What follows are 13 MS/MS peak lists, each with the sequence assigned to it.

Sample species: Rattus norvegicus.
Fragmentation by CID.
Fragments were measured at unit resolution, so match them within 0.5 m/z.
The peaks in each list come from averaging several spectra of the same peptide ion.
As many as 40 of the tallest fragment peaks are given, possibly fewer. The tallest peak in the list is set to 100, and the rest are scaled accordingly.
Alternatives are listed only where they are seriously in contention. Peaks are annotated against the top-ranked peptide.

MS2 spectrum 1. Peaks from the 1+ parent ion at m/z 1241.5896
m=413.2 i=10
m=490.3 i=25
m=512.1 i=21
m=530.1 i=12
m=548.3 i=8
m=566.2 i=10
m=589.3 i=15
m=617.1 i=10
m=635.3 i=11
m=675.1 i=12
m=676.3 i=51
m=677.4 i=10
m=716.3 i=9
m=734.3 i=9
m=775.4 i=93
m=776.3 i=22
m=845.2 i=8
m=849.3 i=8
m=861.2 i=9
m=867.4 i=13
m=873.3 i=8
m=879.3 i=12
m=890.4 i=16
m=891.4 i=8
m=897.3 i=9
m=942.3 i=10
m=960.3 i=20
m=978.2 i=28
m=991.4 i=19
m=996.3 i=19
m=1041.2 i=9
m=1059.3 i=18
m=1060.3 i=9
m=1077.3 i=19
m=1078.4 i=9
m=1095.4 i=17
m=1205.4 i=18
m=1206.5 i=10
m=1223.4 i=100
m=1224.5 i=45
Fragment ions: 490.3 [y4]; 589.3 [y5 +V]; 676.3 [y6 +S]; 775.4 [y7 +V]; 890.4 [y8 +D]; 991.4 [y9 +T]; 566.2 [b5]; 867.4 [b8 +SVD]; 996.3 [b9 +E]; 1095.4 [b10 +V]; 873.3 [y8-NH3]; 635.3 [b6-H2O]; 734.3 [b7-H2O]; 849.3 [b8-H2O]; 1223.4 [parent-H2O]; 677.4 [y6 iso1]; 776.3 [y7 iso1]; 891.4 [y8 iso1]
Interpretation: YSTDVSVDEVK (confidence 99%)
Order not fixed by the main ion series: Y1-S2

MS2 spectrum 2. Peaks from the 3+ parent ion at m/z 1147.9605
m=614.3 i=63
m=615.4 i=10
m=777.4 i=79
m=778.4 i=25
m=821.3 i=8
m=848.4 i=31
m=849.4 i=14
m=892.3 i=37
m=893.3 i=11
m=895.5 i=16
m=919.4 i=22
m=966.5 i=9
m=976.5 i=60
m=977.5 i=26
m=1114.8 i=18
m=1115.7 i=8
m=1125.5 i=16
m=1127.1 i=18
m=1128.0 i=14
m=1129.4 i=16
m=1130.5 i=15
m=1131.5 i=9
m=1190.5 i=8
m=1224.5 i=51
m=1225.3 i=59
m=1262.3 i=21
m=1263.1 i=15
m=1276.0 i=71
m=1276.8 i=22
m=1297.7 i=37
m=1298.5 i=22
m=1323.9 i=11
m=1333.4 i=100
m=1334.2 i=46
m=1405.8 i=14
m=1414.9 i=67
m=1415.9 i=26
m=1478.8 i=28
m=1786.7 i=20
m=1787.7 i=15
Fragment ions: 614.3 [y5]; 777.4 [y6 +Y]; 848.4 [y7 +A]; 919.4 [y8 +A]; 976.5 [y9 +G]; 1190.5 [y11 +TL]; 1276.0 [y25^2]; 821.3 [b7]; 892.3 [b8 +A]; 1127.1 [b22^2]; 1262.3 [b25^2 +TLG]; 1297.7 [b26^2 +A]; 1333.4 [b27^2 +A]; 1414.9 [b28^2 +Y]; 1125.5 [b11-H2O]; 1224.5 [b24-H2O^2]; 1405.8 [b28-H2O^2]; 615.4 [y5 iso1]; 778.4 [y6 iso1]; 849.4 [y7 iso1]; 893.3 [b8 iso1]; 977.5 [y9 iso1]
Interpretation: YSTEVLQAPPGFLGNLVPVVVATLGAAYPELQK (confidence 90%)
Order not fixed by the main ion series: Y1-Q7, P9-A22, T23-L24, P29-K33

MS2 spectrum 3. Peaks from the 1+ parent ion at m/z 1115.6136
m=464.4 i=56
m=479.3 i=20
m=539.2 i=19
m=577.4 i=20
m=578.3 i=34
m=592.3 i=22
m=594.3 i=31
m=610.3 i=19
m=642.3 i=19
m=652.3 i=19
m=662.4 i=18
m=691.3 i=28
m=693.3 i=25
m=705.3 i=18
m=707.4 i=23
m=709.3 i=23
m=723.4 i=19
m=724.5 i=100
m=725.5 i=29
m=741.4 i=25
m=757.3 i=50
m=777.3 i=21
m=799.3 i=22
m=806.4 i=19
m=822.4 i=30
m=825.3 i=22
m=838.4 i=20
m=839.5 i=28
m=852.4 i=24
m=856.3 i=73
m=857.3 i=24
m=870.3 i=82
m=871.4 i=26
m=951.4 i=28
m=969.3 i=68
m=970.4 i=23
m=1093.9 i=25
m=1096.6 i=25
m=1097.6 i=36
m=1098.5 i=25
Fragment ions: 464.4 [y4]; 577.4 [y5 +I]; 724.5 [y6 +F]; 839.5 [y7 +D]; 539.2 [b4]; 652.3 [b5 +I]; 799.3 [b6 +F]; 870.3 [b7 +A]; 969.3 [b8 +V]; 822.4 [y7-NH3]; 852.4 [b7-H2O]; 951.4 [b8-H2O]; 1097.6 [parent-H2O]; 725.5 [y6 iso1]; 871.4 [b7 iso1]; 970.4 [b8 iso1]
Interpretation: YLDFIFAVK (confidence 99%)
Order not fixed by the main ion series: Y1-L2

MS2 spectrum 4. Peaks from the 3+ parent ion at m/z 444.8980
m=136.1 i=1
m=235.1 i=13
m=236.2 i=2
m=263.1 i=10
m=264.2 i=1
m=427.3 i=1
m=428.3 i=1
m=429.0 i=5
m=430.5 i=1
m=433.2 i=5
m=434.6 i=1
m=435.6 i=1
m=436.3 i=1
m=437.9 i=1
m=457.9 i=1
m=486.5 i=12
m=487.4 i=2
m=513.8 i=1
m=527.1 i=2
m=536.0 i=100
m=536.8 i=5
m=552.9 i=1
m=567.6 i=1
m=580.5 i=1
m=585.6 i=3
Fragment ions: 486.5 [y9^2]; 536.0 [y10^2 +V]; 585.6 [y11^2 +V]; 263.1 [b2 +YV]; 235.1 [a2]
Interpretation: YVVGLEDHVSSK (confidence 90%)
Order not fixed by the main ion series: G4-K12

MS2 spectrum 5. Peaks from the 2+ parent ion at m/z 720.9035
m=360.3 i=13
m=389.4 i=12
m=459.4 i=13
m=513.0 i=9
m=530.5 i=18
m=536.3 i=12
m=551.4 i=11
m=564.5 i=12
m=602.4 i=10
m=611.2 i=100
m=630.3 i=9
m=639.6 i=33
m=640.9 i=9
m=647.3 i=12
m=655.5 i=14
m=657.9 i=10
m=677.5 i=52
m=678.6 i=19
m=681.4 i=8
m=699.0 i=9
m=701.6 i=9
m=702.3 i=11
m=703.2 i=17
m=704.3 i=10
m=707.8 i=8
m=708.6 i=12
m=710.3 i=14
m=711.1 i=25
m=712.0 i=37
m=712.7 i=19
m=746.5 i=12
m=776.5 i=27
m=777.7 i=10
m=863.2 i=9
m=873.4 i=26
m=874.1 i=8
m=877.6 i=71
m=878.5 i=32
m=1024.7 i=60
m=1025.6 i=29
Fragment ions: 360.3 [y3 +GKR]; 459.4 [y4 +V]; 530.5 [y5 +A]; 677.5 [y6 +F]; 776.5 [y7 +V]; 877.6 [y8 +T]; 1024.7 [y9 +F]; 513.0 [y9^2]; 611.2 [y11^2 +PV]; 639.6 [y12^2 +G]; 564.5 [b5]; 746.5 [b7-H2O]; 536.3 [a5]; 712.0 [parent-H2O^2]; 678.6 [y6 iso1]; 878.5 [y8 iso1]; 1025.6 [y9 iso1]
Interpretation: YGPVFTVFAVGKR (confidence 99%)
Order not fixed by the main ion series: P3-V4, G11-R13

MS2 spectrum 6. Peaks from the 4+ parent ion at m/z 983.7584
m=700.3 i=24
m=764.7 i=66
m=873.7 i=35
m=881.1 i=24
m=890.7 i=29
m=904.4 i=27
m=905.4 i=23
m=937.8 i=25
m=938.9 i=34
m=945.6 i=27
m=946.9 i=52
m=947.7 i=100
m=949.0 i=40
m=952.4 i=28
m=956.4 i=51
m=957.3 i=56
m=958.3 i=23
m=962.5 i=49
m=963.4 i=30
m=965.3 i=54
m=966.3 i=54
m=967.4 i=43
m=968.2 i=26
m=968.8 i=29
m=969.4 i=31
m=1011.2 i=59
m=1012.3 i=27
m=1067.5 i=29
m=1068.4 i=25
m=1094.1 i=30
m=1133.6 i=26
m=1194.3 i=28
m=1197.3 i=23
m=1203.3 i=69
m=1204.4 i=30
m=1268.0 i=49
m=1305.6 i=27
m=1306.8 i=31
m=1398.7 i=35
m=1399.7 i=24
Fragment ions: 904.4 [y8]; 1398.7 [y13]; 764.7 [y14^2 +E]; 873.7 [y16^2 +FA]; 1011.2 [y19^2 +AGF]; 1067.5 [y20^2 +I]; 1197.3 [y23^2 +ATS]; 956.4 [b17^2]; 1094.1 [b20^2 +AGF]; 1203.3 [b22^2 +FA]; 1268.0 [b23^2 +E]; 1194.3 [b22-H2O^2]; 1399.7 [y13 iso1]
Interpretation: YIEQFKDTLNTSVATSIAGFFAEPIQGVNGVVQYPK (confidence 90%)
Order not fixed by the main ion series: Y1-V13, A14-S16, A18-F20, F21-A22, P24-V28, N29-K36

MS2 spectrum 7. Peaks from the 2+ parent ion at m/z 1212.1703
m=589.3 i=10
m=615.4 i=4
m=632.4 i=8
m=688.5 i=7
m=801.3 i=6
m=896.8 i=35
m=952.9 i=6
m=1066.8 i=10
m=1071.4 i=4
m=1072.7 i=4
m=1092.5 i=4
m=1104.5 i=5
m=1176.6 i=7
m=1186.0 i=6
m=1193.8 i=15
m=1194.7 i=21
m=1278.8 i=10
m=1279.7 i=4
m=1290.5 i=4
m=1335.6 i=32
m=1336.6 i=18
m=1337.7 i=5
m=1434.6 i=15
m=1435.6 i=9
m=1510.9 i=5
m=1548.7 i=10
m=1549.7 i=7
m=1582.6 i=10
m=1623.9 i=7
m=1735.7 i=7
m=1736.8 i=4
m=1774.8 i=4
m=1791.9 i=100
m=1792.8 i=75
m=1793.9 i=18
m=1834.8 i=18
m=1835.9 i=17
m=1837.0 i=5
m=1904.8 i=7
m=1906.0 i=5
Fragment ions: 589.3 [y5]; 801.3 [y7 +LV]; 1278.8 [y11]; 1335.6 [y12 +G]; 1434.6 [y13 +V]; 1791.9 [y16 +PLF]; 896.8 [y16^2]; 1066.8 [y19^2 +NLL]; 632.4 [b5]; 1735.7 [b15]; 1834.8 [b16 +V]; 1774.8 [y16-NH3]; 615.4 [b5-NH3]; 1071.4 [b9-NH3]; 1279.7 [y11 iso1]; 1336.6 [y12 iso1]; 1435.6 [y13 iso1]; 1736.8 [b15 iso1]; 1792.8 [y16 iso1]; 1835.9 [b16 iso1]
Interpretation: YQNLLPLFVGHNLLLVSEEPK (confidence 90%)
Order not fixed by the main ion series: Y1-Q2, N3-L5, P6-F8, H11-L14, S17-K21

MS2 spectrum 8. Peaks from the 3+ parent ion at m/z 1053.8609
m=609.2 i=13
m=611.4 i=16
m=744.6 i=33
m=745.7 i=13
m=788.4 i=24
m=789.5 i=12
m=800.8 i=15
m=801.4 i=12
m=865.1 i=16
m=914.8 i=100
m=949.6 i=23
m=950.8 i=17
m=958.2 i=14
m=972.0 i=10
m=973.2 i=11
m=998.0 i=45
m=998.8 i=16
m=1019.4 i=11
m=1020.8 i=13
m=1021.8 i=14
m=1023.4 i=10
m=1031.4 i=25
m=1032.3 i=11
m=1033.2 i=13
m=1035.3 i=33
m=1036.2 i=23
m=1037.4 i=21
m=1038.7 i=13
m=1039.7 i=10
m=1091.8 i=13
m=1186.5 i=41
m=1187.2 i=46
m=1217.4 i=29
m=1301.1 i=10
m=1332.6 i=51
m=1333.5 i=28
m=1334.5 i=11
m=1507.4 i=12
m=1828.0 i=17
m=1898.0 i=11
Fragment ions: 788.4 [y6]; 1217.4 [y10]; 609.2 [y10^2]; 1332.6 [y11 +D]; 1035.3 [y18^2]; 611.4 [b6]; 744.6 [b14^2]; 800.8 [b15^2 +L]; 865.1 [b16^2 +Q]; 1828.0 [b17 +V]; 914.8 [b17^2]; 972.0 [b18^2 +D]; 1020.8 [b19^2 +P]; 1186.5 [b22^2 +SNM]; 1507.4 [b27^2]; 789.5 [y6 iso1]; 1333.5 [y11 iso1]
Interpretation: YPPGPVPWPVLGNLLQVDPSNMPYSMYK (confidence 90%)
Order not fixed by the main ion series: Y1-V6, P7-V10, L11-L14, S20-M22, P23-Y27

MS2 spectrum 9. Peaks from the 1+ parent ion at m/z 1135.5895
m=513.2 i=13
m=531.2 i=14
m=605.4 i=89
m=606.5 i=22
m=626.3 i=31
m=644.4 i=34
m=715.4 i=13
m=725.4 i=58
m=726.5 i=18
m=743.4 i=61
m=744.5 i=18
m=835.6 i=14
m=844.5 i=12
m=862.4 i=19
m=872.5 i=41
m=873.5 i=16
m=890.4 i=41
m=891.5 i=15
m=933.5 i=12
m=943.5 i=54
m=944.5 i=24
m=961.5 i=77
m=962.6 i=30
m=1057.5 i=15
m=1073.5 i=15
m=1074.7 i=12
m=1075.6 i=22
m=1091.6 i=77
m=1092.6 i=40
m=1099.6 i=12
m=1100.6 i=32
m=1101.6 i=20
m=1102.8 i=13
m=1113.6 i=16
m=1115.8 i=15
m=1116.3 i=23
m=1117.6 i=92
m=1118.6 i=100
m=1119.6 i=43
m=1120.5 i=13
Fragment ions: 605.4 [y5]; 531.2 [b4]; 644.4 [b5 +I]; 743.4 [b6 +V]; 890.4 [b7 +F]; 961.5 [b8 +A]; 513.2 [b4-H2O]; 626.3 [b5-H2O]; 725.4 [b6-H2O]; 872.5 [b7-H2O]; 943.5 [b8-H2O]; 715.4 [a6]; 862.4 [a7]; 933.5 [a8]; 1117.6 [parent-H2O]; 1118.6 [parent-NH3]; 606.5 [y5 iso1]; 726.5 [b6-H2O iso1]; 744.5 [b6 iso1]; 873.5 [b7-H2O iso1]; 891.5 [b7 iso1]; 944.5 [b8-H2O iso1]; 962.6 [b8 iso1]
Interpretation: YHTEIVFAR (confidence 98%)
Order not fixed by the main ion series: Y1-E4

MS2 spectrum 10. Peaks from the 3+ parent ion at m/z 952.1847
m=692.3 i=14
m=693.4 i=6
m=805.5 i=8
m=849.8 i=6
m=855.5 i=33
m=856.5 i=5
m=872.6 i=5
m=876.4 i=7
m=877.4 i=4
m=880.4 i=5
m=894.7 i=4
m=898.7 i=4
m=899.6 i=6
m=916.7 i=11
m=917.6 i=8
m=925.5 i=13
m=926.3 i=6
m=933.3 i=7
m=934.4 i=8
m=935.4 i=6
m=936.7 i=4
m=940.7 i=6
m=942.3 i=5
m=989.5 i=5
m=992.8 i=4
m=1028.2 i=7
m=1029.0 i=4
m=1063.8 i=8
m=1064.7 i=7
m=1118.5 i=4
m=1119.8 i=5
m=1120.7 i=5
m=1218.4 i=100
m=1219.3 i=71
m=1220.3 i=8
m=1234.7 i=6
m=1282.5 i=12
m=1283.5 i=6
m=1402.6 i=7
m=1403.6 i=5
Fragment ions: 692.3 [y5]; 805.5 [y6 +L]; 876.4 [y7 +A]; 989.5 [y8 +L]; 1118.5 [y9 +E]; 1402.6 [y13]; 992.8 [y19^2]; 1028.2 [y20^2 +A]; 1063.8 [y21^2 +A]; 1218.4 [y24^2 +PVL]; 1282.5 [y25^2 +K]; 855.5 [y25^3]; 693.4 [y5 iso1]; 877.4 [y7 iso1]; 1403.6 [y13 iso1]
Interpretation: YQKPVLAAIQGVALGGGLELALGC[+57.0215]HYR (confidence 90%)
Order not fixed by the main ion series: Y1-Q2, P4-L6, I9-L14, G15-L18, G23-R27

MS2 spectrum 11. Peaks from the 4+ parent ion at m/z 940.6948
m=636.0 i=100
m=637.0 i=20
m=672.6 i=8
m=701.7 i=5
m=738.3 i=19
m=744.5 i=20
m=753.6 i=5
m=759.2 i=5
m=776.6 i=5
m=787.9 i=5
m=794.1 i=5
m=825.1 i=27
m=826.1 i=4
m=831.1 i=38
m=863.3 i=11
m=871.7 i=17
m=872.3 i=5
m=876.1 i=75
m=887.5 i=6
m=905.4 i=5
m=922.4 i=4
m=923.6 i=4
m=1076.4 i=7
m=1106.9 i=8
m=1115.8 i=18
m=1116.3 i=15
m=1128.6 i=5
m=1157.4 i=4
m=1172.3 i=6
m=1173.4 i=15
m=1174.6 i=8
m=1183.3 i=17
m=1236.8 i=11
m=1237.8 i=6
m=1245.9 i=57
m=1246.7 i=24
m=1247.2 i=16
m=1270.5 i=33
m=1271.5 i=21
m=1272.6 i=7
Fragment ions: 922.4 [y8]; 1076.4 [y10 +GP]; 1173.4 [y11 +P]; 1270.5 [y12 +P]; 871.7 [b16^2]; 1245.9 [b22^2]; 831.1 [b22^3]; 863.3 [b23^3 +P]; 905.4 [y8-NH3]; 636.0 [y12^2 or b17^3]; 1174.6 [y11 iso1]; 1271.5 [y12 iso1]
Interpretation: YPHSIAQVHWGGGDVHYQLESQPPGPFEVDAEGR (confidence 90%)
Order not fixed by the main ion series: Y1-H16, Y17-Q22, G25-P26, F27-R34

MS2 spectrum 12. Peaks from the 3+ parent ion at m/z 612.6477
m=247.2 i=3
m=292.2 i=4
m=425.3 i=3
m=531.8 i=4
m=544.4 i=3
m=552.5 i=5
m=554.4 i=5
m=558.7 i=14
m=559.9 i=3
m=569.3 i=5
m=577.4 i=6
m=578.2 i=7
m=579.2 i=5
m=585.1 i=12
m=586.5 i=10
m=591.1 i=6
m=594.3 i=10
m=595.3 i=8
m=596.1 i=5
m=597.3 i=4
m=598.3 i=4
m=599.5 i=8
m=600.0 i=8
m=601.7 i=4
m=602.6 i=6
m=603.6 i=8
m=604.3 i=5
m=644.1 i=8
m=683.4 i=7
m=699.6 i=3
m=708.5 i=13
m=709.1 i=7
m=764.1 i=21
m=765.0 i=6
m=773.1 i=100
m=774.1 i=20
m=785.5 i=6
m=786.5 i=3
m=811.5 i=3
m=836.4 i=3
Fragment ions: 425.3 [y3 +HLR]; 554.4 [y4 +E]; 683.4 [y5 +E]; 811.5 [y6 +K]; 544.4 [y8^2 +LY]; 644.1 [y10^2 +AQ]; 708.5 [y11^2 +E]; 773.1 [y12^2 +E]; 558.7 [y13^3 +K]; 292.2 [b2 +YK]; 577.4 [b9^2]; 599.5 [y9-H2O^2]; 764.1 [y12-H2O^2]; 604.3 [b5-NH3]
Interpretation: YKEEAQLYKEEHLR (confidence 99%)
Order not fixed by the main ion series: A5-Q6, L7-Y8, H12-R14

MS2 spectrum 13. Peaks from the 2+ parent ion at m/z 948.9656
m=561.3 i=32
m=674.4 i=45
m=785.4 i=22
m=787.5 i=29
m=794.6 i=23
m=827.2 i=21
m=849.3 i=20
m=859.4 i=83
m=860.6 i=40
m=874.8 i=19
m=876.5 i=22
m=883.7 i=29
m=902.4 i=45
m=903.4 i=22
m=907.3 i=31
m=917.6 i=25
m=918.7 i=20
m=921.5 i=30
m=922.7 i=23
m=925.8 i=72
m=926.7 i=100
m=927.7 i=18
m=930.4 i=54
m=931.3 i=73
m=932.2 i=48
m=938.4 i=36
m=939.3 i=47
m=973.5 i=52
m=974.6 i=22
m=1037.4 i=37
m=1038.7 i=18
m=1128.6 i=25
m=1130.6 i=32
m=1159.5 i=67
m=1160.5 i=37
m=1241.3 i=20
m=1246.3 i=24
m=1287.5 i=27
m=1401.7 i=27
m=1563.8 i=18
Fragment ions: 561.3 [y6]; 674.4 [y7 +L]; 787.5 [y8 +L]; 902.4 [y9 +D]; 973.5 [y10 +A]; 1159.5 [y11 +W]; 1287.5 [y12 +Q]; 1401.7 [y13 +N]; 907.3 [b7-NH3]; 903.4 [y9 iso1]; 974.6 [y10 iso1]; 1160.5 [y11 iso1]
Interpretation: YFNANQWADLLQASGAK (confidence 99%)
Order not fixed by the main ion series: Y1-A4, Q12-K17